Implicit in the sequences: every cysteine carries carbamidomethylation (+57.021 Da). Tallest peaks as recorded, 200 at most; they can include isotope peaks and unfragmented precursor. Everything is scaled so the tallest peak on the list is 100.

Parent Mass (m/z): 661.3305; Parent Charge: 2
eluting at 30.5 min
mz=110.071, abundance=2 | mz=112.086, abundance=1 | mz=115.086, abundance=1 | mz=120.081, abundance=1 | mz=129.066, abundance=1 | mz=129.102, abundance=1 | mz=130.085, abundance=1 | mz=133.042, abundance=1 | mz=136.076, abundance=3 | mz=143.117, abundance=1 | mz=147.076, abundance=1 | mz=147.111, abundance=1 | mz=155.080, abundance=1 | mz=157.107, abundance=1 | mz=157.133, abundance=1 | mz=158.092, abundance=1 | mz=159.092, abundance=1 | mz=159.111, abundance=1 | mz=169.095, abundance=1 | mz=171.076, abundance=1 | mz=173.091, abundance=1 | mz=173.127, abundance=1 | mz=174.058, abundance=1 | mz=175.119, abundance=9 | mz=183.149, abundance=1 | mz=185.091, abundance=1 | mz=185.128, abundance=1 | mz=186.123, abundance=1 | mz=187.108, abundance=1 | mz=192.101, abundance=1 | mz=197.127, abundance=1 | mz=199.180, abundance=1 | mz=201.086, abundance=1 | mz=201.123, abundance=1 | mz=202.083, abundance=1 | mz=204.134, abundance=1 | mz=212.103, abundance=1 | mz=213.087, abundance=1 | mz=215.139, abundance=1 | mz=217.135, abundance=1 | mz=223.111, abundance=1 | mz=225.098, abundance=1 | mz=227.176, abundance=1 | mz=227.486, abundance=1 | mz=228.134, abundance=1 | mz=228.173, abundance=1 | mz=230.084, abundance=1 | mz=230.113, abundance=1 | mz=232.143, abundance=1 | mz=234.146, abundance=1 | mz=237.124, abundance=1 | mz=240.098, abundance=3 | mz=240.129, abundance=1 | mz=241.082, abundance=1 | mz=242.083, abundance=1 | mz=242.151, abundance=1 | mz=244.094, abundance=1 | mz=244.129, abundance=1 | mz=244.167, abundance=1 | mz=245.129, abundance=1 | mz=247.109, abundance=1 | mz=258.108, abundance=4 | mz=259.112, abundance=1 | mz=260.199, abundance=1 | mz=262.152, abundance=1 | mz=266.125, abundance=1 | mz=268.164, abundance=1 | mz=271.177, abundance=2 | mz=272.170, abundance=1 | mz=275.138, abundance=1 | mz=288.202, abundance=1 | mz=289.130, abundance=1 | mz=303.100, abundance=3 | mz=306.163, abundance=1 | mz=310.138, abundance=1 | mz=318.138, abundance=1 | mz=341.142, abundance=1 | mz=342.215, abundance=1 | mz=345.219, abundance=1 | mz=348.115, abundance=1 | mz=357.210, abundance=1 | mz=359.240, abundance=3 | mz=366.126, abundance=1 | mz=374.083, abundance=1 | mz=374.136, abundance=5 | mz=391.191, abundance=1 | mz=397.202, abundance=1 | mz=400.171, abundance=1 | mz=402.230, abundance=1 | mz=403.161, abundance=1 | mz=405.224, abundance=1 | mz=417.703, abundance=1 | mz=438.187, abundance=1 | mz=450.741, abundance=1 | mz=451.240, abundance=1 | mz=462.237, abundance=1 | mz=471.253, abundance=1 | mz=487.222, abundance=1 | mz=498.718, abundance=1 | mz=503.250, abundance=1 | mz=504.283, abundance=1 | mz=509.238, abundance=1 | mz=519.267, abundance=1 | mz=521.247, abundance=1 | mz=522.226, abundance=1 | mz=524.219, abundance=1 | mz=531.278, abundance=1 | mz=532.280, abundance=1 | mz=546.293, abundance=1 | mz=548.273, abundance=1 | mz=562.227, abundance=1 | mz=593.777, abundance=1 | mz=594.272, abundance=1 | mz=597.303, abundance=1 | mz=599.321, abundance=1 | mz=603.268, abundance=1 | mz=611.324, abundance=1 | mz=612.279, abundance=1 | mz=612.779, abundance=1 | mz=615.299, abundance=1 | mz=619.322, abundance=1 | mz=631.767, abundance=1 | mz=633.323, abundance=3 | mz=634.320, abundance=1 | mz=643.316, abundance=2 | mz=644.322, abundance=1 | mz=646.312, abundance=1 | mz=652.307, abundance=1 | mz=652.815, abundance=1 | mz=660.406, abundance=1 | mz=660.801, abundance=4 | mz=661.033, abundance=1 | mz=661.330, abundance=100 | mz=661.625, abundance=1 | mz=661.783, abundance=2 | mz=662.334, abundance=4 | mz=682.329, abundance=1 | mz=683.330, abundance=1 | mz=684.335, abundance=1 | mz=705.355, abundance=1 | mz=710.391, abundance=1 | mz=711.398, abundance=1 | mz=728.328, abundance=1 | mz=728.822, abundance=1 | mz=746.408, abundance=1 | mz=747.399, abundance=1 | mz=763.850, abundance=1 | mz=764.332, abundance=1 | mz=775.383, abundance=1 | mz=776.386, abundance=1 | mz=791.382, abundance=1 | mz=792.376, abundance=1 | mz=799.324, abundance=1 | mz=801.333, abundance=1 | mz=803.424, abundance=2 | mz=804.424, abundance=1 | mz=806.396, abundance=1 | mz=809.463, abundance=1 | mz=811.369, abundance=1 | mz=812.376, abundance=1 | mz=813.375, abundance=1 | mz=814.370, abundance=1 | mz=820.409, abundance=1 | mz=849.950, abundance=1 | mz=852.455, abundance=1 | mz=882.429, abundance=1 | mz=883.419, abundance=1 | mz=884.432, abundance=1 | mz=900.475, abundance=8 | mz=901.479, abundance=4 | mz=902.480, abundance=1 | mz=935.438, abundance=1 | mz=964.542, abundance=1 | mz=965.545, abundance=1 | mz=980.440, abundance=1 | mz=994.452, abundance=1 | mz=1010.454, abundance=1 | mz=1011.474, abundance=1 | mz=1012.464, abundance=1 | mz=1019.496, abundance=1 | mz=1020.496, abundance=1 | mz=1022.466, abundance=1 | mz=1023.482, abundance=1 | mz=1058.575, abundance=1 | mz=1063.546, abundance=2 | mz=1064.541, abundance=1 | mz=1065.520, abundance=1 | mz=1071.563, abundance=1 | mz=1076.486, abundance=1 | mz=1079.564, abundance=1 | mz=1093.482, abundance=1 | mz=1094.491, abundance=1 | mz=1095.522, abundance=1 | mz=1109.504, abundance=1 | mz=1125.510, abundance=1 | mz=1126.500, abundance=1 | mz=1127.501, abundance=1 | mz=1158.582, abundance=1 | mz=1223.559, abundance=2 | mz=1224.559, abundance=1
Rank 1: EQYPGIEIESR isolated at M+1
Assignment confidence: 0.90
Could also be: YSDFVVHEIGR (confidence 0.05)
PTMs: none
Elemental formula: C57H89N15O21
Calculated monoisotopic mass: 1319.6357 Da
Explained intensity: 20%
Bonds covered: 9 of 10
Observed mass: 1320.646 Da (M+1 peak)
Peak annotations (first sequence): 175.119 (y1), 900.475 (y8), 901.479 (y8 isotope), 258.108 (b2), 136.076 (Imm-Y), 633.323 (y5), 240.098 (b2-H2O), 1063.546 (y9), 803.424 (y7), 450.741 (y8++), 158.092 (y1-NH3), 1064.541 (y9 isotope), 504.283 (y4), 262.152 (y2), 902.480 (y8 2nd isotope), 804.424 (y7 isotope), 451.240 (y8++ isotope), 241.082 (b2-NH3), 532.280 (y9++), 746.408 (y6), 634.320 (y5 isotope), 268.164 (int. PGI), 259.112 (b2 isotope), 615.299 (y5-H2O), 652.307 (precursor-NH3++), 245.129 (y2-NH3), 112.086 (Imm-R-NH3), 230.113 (a2), 652.815 (precursor-NH3++ isotope), 403.161 (b3-H2O), 242.083 (b2-NH3 isotope), 157.107 (y1-H2O), 391.191 (y3)

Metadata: The analysed material came from Bos taurus. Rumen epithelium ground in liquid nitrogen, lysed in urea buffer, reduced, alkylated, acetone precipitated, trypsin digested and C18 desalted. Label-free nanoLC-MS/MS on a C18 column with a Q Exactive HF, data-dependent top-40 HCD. Recorded for this sample: strain: Holstein; material: rumen epithelium. The digesting enzyme was trypsin. The fragmentation method was HCD, and the measurements were made on Q Exactive HF.